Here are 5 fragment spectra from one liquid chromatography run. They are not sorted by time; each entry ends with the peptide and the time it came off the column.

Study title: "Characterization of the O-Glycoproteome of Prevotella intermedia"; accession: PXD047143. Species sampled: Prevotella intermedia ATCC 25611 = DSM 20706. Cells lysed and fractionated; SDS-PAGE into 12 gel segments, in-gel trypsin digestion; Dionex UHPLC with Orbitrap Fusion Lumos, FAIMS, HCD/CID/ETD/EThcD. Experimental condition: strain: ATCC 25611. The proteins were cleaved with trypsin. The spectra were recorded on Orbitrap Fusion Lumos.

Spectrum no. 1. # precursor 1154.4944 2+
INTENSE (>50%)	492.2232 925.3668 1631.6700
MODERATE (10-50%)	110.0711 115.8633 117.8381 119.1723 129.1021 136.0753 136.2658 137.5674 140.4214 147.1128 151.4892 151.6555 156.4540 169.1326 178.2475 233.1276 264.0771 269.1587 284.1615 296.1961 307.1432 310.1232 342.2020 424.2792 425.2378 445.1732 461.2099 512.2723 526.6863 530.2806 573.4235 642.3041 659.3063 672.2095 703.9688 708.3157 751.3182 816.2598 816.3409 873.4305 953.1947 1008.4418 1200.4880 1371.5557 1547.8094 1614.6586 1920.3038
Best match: LDLTSM(+15.99)PYGNFQC(+71.04)C(+57.02)VGQC(+57.02)K 0.90
Interpreted peaks: y1 (147.1128) | y2 (307.1432) | y4 (492.2232) | y6 (751.3182) | y7 (925.3668) | y9 (1200.4880) | y11 (1371.5557) | y13 (1631.6700) | y13++ (816.3409) | b3 (342.2020) | b5 (530.2806) | y1-H2O (129.1021) | y13-NH3 (1614.6586) | b4-H2O (425.2378) | b5-H2O (512.2723) | b6-H2O (659.3063) | b8-CH4SO (873.4305) | imm Y (136.0753)
RT (min): 42.4

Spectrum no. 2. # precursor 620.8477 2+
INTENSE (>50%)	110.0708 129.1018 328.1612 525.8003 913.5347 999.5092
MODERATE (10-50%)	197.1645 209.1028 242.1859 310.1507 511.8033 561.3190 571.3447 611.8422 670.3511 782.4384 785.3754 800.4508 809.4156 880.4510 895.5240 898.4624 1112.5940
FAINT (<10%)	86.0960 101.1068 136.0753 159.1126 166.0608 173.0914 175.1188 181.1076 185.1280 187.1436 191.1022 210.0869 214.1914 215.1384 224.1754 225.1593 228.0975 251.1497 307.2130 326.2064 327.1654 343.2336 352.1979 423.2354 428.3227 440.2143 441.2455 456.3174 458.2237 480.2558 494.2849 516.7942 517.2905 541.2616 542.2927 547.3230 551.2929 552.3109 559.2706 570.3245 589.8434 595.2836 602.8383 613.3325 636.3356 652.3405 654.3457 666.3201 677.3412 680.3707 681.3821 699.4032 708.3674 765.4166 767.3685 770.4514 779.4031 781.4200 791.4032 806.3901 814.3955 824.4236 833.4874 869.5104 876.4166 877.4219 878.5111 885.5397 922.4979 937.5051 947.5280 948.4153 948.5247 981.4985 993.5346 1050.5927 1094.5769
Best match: KLTLDGATIHAT 0.99
Interpreted peaks: y2 (191.1022) | y3 (328.1612) | y4 (441.2455) | y5 (542.2927) | y6 (613.3325) | y7 (670.3511) | y8 (785.3754) | y9 (898.4624) | y10 (999.5092) | y11 (1112.5940) | b2 (242.1859) | b3 (343.2336) | b4 (456.3174) | b5 (571.3447) | b7 (699.4032) | b8 (800.4508) | b9 (913.5347) | b10 (1050.5927) | b10++ (525.8003) | b11++ (561.3190) | y2-H2O (173.0914) | y3-H2O (310.1507) | y4-H2O (423.2354) | y7-H2O (652.3405) | y8-H2O (767.3685) | y9-H2O (880.4510) | y10-H2O (981.4985) | y11-H2O (1094.5769) | b2-H2O (224.1754) | b2-NH3 (225.1593) | b3-NH3 (326.2064) | b8-H2O (782.4384) | b9-H2O (895.5240) | b10-H2O++ (516.7942) | b10-NH3++ (517.2905) | b11-H2O++ (552.3109) | a1 (101.1068) | a2 (214.1914) | a4 (428.3227) | a9 (885.5397) | precursor-H2O++ (611.8422) | int HA-CO (181.1076) | int LT-CO (187.1436) | int HA (209.1028) | int LT (215.1384) | int IH (251.1497) | int TIH (352.1979) | imm L/I (86.0960) | imm H (110.0708)
RT (min): 30.9

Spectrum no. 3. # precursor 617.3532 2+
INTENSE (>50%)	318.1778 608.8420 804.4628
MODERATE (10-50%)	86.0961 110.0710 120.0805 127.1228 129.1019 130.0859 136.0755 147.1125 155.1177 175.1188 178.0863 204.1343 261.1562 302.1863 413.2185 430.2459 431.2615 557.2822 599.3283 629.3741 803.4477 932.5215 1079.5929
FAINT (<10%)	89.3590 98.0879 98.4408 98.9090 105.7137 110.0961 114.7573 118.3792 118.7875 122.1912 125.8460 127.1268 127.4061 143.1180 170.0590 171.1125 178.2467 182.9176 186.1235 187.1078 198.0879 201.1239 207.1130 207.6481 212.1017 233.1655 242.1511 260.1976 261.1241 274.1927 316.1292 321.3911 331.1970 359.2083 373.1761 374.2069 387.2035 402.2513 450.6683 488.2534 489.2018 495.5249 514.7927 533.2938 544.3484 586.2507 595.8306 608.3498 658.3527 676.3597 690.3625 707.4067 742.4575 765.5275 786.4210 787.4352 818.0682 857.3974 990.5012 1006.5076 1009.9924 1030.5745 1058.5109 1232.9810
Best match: (+26.02)-KFGAPYLLGGGK 0.90
Interpreted peaks: y1 (147.1125) | y2 (204.1343) | y3 (261.1562) | y4 (318.1778) | y5 (431.2615) | y6 (544.3484) | y7 (707.4067) | y8 (804.4628) | y10 (932.5215) | y11 (1079.5929) | b1 (155.1177) | b2 (302.1863) | b3 (359.2083) | b4 (430.2459) | b6 (690.3625) | b7 (803.4477) | b10 (1030.5745) | y1-H2O (129.1019) | y1-NH3 (130.0859) | y2-H2O (186.1235) | y2-NH3 (187.1078) | y8-NH3 (787.4352) | b4-NH3 (413.2185) | b7-NH3 (786.4210) | a1 (127.1228) | a2 (274.1927) | a4 (402.2513) | precursor-H2O++ (608.3498) | precursor-NH3++ (608.8420) | int LG-CO (143.1180) | int LG (171.1125) | int PY (261.1241) | int PYL (374.2069) | imm L/I (86.0961) | imm F (120.0805) | imm Y (136.0755)
RT (min): 41.0

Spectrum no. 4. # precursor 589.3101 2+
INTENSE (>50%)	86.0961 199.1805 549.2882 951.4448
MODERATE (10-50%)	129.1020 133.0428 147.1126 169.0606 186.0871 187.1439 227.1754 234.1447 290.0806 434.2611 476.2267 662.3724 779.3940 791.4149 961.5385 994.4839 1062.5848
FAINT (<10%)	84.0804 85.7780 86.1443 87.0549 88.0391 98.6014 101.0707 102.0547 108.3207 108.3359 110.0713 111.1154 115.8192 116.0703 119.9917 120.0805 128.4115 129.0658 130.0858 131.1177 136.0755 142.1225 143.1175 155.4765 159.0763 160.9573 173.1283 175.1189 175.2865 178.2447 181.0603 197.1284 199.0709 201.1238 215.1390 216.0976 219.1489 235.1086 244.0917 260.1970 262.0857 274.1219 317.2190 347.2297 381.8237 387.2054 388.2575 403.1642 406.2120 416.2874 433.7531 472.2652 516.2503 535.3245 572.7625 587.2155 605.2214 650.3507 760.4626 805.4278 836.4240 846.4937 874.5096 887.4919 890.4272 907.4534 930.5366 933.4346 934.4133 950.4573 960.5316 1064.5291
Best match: IIC(+57.02)EIN(+0.98)SLSK 0.99
Interpreted peaks: y1 (147.1126) | y2 (234.1447) | y3 (347.2297) | y4 (434.2611) | y5 (549.2882) | y6 (662.3724) | y7 (791.4149) | y8 (951.4448) | y8++ (476.2267) | y9 (1064.5291) | b2 (227.1754) | b3 (387.2054) | b4 (516.2503) | y1-H2O (129.1020) | y1-NH3 (130.0858) | y8-H2O (933.4346) | y8-NH3 (934.4133) | a2 (199.1805) | int SL-CO (173.1283) | int SL (201.1238) | int C(+57.02)E-CO (262.0857) | int IC(+57.02) (274.1219) | int C(+57.02)E (290.0806) | int IC(+57.02)E (403.1642) | imm K-NH3 (84.0804) | imm L/I (86.0961) | imm E (102.0547) | imm C(cam) (133.0428)
RT (min): 33.6

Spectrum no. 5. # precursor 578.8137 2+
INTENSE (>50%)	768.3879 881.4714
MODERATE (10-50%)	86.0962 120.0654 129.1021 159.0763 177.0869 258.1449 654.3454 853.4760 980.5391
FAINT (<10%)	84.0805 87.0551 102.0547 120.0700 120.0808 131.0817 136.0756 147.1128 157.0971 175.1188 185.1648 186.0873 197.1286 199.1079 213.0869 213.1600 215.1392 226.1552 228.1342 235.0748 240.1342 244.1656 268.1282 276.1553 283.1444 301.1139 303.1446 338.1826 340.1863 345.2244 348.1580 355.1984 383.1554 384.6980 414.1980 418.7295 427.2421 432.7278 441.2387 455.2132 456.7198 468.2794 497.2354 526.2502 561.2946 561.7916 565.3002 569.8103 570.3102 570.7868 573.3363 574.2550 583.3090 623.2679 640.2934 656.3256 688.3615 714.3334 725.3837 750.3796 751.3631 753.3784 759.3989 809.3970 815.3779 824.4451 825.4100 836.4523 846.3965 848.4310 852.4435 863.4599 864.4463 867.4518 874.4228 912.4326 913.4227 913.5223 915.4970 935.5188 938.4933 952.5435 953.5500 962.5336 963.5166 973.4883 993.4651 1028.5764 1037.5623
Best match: KPELDANIVGT 0.99
Interpreted peaks: y1 (120.0654) | y2 (177.0869) | y3 (276.1553) | b2 (226.1552) | b3 (355.1984) | b4 (468.2794) | b5 (583.3090) | b6 (654.3454) | b7 (768.3879) | b7++ (384.6980) | b8 (881.4714) | b8++ (441.2387) | b9 (980.5391) | b10 (1037.5623) | y1-H2O (102.0547) | y2-H2O (159.0763) | y3-H2O (258.1449) | b5-H2O (565.3002) | b7-H2O (750.3796) | b7-NH3 (751.3631) | b8-H2O (863.4599) | b8-NH3 (864.4463) | b8-NH3++ (432.7278) | b9-H2O (962.5336) | b9-NH3 (963.5166) | a8 (853.4760) | a9 (952.5435) | precursor-H2O++ (569.8103) | int VG-CO (129.1021) | int VG (157.0971) | int IV-CO (185.1648) | int AN (186.0873) | int IV (213.1600) | int NI (228.1342) | int DAN (301.1139) | int PEL (340.1863) | int LDAN (414.1980) | int PELD (455.2132) | int PELDA (526.2502) | int PELDAN (640.2934) | imm K-NH3 (84.0805) | imm L/I (86.0962) | imm N (87.0551) | precursor-H2O++ iso1 (570.3102) | a9 iso1 (953.5500)
RT (min): 34.6